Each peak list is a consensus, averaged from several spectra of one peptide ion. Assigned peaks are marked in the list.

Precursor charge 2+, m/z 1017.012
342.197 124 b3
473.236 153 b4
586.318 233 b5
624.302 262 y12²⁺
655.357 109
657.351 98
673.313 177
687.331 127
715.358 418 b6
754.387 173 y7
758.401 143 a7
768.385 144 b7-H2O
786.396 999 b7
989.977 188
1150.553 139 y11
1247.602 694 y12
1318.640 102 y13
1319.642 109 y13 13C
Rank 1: EVLMLEAPPPSDPAAGPWR (90%)
Modified residues: none
Molecular formula: C92H141N23O27S
Intensity explained: 84%
Order not shown by the fragments: E1-L3, P9-D12, P13-R19

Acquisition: The sample is from Zea mays. Which fragmentation method? CID.